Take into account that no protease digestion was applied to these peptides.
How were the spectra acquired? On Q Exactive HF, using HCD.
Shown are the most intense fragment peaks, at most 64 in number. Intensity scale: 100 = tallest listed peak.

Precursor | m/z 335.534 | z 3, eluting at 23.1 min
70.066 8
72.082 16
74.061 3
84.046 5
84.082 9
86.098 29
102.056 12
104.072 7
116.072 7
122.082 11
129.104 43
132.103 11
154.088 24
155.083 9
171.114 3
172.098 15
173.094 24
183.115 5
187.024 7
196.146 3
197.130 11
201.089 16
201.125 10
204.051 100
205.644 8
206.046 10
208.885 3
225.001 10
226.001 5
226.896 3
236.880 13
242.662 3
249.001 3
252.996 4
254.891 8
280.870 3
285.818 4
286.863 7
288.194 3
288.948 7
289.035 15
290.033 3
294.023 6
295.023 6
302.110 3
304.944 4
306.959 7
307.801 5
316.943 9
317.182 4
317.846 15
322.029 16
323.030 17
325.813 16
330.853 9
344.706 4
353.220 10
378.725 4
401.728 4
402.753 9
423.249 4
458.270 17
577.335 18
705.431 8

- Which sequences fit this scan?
  AEVKSRTTL
Probability: 0.99
Other candidates: nothing close

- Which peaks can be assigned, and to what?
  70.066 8 n/a
72.082 16 imm(V)
74.061 3 imm(T)
84.046 5 imm(E-H2O)
84.082 9 imm(K-NH3)
86.098 29 imm(L/I)
102.056 12 imm(E)
104.072 7 n/a
116.072 7 n/a
122.082 11 n/a
129.104 43 n/a
132.103 11 y1
154.088 24 n/a
155.083 9 n/a
171.114 3 n/a
172.098 15 n/a
173.094 24 a2
183.115 5 n/a
187.024 7 n/a
196.146 3 n/a
197.130 11 n/a
201.089 16 b2
201.125 10 n/a
204.051 100 n/a
205.644 8 n/a
206.046 10 n/a
208.885 3 n/a
225.001 10 n/a
226.001 5 n/a
226.896 3 n/a
236.880 13 n/a
242.662 3 n/a
249.001 3 n/a
252.996 4 n/a
254.891 8 n/a
280.870 3 n/a
285.818 4 n/a
286.863 7 n/a
288.194 3 n/a
288.948 7 n/a
289.035 15 n/a
290.033 3 n/a
294.023 6 n/a
295.023 6 n/a
302.110 3 n/a
304.944 4 n/a
306.959 7 n/a
307.801 5 n/a
316.943 9 n/a
317.182 4 n/a
317.846 15 n/a
322.029 16 n/a
323.030 17 n/a
325.813 16 n/a
330.853 9 n/a
344.706 4 y6-NH3++
353.220 10 y6++
378.725 4 n/a
401.728 4 n/a
402.753 9 y7++
423.249 4 n/a
458.270 17 y8-H2O++
577.335 18 y5
705.431 8 y6

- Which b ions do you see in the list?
  b2.

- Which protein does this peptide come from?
  Apoptosis-inducing factor 1, mitochondrial (AIFM1, O95831), residues 275 to 283.

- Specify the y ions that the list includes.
  y1, y5, y6 and y7.

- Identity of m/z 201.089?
  m/z 201.089 is b2: the first 2 residues (AE), charge 1+.